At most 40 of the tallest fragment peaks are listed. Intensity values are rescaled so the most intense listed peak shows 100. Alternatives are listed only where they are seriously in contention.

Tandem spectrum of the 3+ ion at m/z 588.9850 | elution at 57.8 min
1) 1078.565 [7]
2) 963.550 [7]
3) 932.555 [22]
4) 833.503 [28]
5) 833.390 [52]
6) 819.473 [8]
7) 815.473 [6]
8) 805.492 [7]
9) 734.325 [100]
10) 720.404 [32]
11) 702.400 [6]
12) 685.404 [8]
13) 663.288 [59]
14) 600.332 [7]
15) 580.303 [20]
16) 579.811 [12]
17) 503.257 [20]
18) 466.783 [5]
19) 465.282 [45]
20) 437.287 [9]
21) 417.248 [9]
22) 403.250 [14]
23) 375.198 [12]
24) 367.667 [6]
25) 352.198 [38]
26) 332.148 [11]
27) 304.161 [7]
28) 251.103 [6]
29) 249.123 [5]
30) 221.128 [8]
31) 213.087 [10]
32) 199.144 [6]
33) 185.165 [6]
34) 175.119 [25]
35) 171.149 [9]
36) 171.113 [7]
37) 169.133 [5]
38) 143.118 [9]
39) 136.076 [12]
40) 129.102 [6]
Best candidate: ITHIPTGIVVAC[Carbamidomethyl]QAER
Match probability: 65%
Runners-up: ITHLPTGIVVAC[Carbamidomethyl]QAER, 35%
Peak annotations, assuming the first:
int. GI-CO: 143.12
int. GI: 171.11
int. VV-CO: 171.15
y_1: 175.12
int. VV: 199.14
y_2: 304.16
y_5++: 332.15
b_3: 352.20
y_6++: 367.67
y_3: 375.20
b_8++: 417.25
a_4: 437.29
b_4: 465.28
b_9++: 466.78
y_4: 503.26
y_5: 663.29
b_7-H2O: 702.40
b_7: 720.40
y_6: 734.33
b_8-H2O: 815.47
y_7: 833.39
b_9: 932.56

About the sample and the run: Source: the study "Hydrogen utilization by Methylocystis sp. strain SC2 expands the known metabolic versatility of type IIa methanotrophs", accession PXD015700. The biological material was derived from Methylocystis hydrogenophila. Sample conditions: strain: SC2; material: cells. Cleavage enzyme: trypsin. MS used: Q Exactive.